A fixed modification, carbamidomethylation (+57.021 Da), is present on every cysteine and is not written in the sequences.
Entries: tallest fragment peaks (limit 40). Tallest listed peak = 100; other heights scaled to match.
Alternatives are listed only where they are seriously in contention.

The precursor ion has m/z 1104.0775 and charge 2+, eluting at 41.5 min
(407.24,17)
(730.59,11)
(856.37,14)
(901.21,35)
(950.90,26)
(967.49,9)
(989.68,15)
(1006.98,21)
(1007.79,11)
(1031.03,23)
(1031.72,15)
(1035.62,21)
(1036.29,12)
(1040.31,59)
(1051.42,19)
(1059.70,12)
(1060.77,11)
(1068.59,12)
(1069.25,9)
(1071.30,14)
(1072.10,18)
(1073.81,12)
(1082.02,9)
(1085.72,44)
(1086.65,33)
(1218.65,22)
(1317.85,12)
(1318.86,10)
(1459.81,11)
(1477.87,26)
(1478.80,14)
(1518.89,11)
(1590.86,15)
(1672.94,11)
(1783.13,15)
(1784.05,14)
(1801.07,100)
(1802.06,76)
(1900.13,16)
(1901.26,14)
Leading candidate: HGIVPIICVGETLEEREAGK [very high, 99%]
PTMs: only the fixed ones | Chemical formula: C95H159N27O31S | Intensity explained: 57% | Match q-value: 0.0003 | Protein: Triosephosphate isomerase (tpiA, P27876) | Residues: 119-138 | Taxon: Bacillus subtilis | Precursor neutral mass: 2206.140 Da
Peak identities: 1218.65 y11, 1317.85 y12, 1477.87 y13, 1590.86 y14, 1801.07 y16, 901.21 y16²⁺, 1900.13 y17, 950.90 y17²⁺, 1035.62 y19²⁺, 407.24 b4, 730.59 b7, 989.68 b9, 1518.89 b14, 1459.81 y13-H2O, 1783.13 y16-H2O, 1318.86 y12+i, 1478.80 y13+i, 1784.05 y16-H2O+i, 1802.06 y16+i, 1901.26 y17+i

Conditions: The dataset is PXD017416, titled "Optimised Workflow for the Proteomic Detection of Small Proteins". Taxonomy: Bacillus subtilis subsp. subtilis str. 168. Sample details: strain: 168 trp+; material: cells (intracellular proteins); extract: Lys-C digest; method: LTQ Orbitrap Elite, CID. Ions fragmented via CID. Low-resolution MS/MS; allow 0.5 m/z on fragment masses.